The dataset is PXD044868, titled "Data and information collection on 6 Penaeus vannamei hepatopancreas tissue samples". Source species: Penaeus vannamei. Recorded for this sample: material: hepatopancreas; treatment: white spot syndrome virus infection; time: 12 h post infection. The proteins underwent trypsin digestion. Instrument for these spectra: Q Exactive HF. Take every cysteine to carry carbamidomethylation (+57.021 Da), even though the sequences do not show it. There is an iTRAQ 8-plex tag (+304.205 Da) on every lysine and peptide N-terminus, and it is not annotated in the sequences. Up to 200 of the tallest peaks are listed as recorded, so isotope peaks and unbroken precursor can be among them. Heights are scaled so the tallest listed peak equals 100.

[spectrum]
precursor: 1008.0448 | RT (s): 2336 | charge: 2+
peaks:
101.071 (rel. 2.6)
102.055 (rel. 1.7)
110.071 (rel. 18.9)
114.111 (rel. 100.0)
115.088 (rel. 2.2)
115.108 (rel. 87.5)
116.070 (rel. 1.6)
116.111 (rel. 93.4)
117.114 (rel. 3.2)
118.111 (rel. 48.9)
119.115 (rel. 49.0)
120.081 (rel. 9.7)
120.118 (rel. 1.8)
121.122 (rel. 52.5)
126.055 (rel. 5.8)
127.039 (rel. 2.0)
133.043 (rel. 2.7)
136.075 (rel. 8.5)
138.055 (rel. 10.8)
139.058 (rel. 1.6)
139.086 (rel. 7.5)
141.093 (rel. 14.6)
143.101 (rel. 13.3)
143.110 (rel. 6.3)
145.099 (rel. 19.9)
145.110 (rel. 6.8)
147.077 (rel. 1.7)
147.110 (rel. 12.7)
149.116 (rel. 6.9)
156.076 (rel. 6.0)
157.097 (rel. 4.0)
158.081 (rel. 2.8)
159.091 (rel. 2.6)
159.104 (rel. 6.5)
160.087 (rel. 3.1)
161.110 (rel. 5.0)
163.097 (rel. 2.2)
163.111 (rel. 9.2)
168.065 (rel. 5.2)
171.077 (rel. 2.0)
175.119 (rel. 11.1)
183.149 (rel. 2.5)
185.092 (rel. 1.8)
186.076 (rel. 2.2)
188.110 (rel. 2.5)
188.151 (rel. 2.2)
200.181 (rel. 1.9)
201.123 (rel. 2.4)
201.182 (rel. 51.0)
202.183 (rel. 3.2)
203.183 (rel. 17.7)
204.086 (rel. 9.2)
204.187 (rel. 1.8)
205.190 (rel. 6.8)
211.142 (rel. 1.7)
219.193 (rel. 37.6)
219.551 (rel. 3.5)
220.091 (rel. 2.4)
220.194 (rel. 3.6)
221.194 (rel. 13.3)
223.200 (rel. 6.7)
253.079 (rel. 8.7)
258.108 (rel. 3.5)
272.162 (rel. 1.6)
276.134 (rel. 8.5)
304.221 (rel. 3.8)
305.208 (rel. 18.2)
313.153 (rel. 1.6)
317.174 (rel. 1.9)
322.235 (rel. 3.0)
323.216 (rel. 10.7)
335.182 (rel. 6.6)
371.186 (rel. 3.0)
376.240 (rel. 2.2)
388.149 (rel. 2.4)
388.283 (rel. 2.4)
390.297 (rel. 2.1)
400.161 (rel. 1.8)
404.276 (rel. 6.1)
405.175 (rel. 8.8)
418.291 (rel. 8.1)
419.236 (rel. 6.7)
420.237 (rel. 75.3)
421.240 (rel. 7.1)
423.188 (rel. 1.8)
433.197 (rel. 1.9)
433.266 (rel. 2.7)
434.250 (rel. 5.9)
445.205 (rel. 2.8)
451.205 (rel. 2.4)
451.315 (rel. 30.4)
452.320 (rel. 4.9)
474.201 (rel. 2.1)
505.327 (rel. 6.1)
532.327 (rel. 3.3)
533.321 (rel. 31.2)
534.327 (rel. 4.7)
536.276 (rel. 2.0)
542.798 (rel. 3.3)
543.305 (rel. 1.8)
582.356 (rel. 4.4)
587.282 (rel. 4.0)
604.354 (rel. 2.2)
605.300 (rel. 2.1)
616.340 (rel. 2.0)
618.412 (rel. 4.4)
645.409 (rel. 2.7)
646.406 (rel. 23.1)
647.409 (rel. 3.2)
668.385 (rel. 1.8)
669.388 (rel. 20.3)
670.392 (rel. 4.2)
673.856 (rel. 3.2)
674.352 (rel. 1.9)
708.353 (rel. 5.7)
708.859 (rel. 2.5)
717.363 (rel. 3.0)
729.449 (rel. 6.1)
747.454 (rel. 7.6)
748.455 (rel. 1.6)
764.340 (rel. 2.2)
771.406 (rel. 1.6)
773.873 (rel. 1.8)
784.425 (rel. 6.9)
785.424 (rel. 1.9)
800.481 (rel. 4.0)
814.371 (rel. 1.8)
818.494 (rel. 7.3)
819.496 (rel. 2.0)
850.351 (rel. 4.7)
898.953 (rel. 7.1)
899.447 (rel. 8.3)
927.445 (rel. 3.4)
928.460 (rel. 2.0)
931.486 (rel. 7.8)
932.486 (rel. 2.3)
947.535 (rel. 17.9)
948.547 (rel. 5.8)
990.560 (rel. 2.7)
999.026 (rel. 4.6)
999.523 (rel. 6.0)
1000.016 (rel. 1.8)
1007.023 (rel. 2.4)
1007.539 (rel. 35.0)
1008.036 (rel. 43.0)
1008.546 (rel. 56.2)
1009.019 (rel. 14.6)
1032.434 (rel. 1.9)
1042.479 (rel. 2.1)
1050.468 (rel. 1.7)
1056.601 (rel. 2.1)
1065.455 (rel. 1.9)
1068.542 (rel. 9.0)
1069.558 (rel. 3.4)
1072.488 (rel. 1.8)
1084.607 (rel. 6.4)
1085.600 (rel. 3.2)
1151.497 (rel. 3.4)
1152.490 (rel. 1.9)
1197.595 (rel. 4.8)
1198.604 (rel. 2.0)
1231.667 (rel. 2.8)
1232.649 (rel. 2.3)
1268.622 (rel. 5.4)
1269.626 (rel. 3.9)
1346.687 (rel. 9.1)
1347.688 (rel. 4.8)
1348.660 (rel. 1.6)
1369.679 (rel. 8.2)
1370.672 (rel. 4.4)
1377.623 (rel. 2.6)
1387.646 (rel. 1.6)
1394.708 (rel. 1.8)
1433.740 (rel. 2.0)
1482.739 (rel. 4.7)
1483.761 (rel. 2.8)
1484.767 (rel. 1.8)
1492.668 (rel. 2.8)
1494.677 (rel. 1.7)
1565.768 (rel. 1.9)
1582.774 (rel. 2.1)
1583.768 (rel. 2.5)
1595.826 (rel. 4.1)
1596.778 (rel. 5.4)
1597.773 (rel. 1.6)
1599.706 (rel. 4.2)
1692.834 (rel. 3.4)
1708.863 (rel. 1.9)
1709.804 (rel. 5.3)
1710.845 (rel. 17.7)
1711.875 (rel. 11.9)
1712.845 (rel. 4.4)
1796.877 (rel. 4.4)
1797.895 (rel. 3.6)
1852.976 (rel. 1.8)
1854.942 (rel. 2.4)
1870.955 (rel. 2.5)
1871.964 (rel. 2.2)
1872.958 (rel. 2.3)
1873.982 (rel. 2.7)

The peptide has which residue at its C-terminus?
Residue: lysine (K).

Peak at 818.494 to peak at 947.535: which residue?
Observed difference: 129.041. Matching residue: glutamate (E). Residue mass: 129.043.

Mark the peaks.
451.315: y1 | 582.356: y2 | 669.388: y3 | 784.425: y4 | 931.486: y5 | 1068.542: y6 | 1197.595: y7 | 1268.622: y8 | 1369.679: y9 | 1482.739: y10 | 1595.826: y11 | 420.237: b1 | 533.321: b2 | 646.406: b3 | 747.454: b4 | 818.494: b5 | 947.535: b6 | 1084.607: b7 | 542.798: b7++ | 1231.667: b8 | 616.340: b8++ | 1346.687: b9 | 673.856: b9++ | 1433.740: b10 | 717.363: b10++ | 729.449: b4-H2O | 800.481: b5-H2O | 708.353: b10-H2O++ | 773.873: b11-H2O++ | 505.327: a2 | 618.412: a3 | 1056.601: a7 | 999.026: prec-H2O++ | 1008.036: prec++ | 400.161: internal HFN[+0.9840] | 102.055: imm(E) | 110.071: imm(H) | 114.111: tag reporter | 115.108: tag reporter | 116.111: tag reporter | 117.114: tag reporter | 118.111: tag reporter | 119.115: tag reporter | 120.118: tag reporter | 121.122: tag reporter | 421.240: b1 isotope | 452.320: y1 isotope | 534.327: b2 isotope | 543.305: b7++ isotope | 647.409: b3 isotope | 670.392: y3 isotope | 674.352: b9++ isotope | 708.859: b10-H2O++ isotope | 748.455: b4 isotope | 785.424: y4 isotope | 819.496: b5 isotope | 932.486: y5 isotope | 948.547: b6 isotope | 999.523: prec-H2O++ isotope | 1000.016: prec-H2O++ 2nd isotope | 1008.546: prec++ isotope | 1198.604: y7 isotope | 1269.626: y8 isotope | 1347.688: b9 isotope | 1370.672: y9 isotope

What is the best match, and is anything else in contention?
DIITAEHFN[+0.9840]SMK (99%)

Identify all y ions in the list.
y1, y2, y3, y4, y5, y6, y7, y8, y9, y10 and y11.

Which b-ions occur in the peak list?
b1, b2, b3, b4, b5, b6, b7, b8, b9 and b10.

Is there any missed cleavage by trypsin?
There are none.